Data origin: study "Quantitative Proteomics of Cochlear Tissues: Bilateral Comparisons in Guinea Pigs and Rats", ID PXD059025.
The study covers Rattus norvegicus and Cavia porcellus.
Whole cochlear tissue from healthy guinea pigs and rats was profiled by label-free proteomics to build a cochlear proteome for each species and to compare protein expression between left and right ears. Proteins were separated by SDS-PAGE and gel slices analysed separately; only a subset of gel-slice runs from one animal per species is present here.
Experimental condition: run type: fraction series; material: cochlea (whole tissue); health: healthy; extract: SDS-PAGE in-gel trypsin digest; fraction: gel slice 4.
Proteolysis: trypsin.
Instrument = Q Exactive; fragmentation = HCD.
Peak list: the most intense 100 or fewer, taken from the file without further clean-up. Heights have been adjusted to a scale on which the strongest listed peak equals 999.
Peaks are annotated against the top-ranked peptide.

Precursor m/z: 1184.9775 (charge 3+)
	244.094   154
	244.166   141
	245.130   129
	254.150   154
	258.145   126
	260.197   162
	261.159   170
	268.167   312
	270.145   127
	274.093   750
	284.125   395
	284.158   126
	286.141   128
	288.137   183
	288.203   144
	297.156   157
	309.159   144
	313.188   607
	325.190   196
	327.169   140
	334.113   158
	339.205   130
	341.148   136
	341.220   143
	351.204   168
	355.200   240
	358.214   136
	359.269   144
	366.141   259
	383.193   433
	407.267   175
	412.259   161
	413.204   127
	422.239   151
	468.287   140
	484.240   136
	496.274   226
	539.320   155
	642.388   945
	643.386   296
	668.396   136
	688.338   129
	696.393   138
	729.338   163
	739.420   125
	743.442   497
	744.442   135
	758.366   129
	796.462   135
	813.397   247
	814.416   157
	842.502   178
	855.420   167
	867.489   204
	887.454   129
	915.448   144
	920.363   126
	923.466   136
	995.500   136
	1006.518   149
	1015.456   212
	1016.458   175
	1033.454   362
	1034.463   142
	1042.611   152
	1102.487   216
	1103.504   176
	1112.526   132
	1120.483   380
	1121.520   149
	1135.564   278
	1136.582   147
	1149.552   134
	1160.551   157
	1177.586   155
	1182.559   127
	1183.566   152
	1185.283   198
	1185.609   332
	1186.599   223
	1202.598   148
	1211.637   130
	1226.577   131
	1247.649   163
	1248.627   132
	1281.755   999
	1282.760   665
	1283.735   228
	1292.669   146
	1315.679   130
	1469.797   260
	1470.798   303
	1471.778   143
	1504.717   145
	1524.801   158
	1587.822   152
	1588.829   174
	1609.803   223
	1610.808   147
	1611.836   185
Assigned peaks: 260.197 = y2 +IK, 359.269 = y3 +V, 642.388 = y6 +PAD, 743.442 = y7 +T, 842.502 = y8 +V, 1042.611 = y10 +SL, 1281.755 = y13 +PAA, 1469.797 = y15 +GM, 1588.829 = y33++, 920.363 = b9, 1033.454 = b10 +I, 1120.483 = b11 +S, 288.137 = b3-H2O, 1015.456 = b10-H2O, 1102.487 = b11-H2O, 258.145 = internal GSL, 270.145 = internal TPA, 284.125 = internal PAD, 286.141 = internal ADV, 313.188 = internal LAGA, 355.200 = internal ISPG, 383.193 = internal PADV, 496.274 = internal PADVI, 539.320 = internal PAASLV, 643.386 = y6 M+1, 744.442 = y7 M+1, 1016.458 = b10-H2O M+1, 1034.463 = b10 M+1, 1282.760 = y13 M+1, 1470.798 = y15 M+1
Plausible peptides:
#1 ASFANEDGQISPGSLLLAGAIAGMPAASLVTPADVIK [90%]
PTMs: none | Monoisotopic mass: 3551.8545 Da | Matched intensity: 43% | Cleavages seen: 12 of 36 | Protein's organism: Cavia porcellus | Neutral mass: 3551.911 Da | Order taken from the database: A1-A4, N5-Q9, P12-A22, G23-M24, P25-A27, S28-L29, P32-D34, I36-K37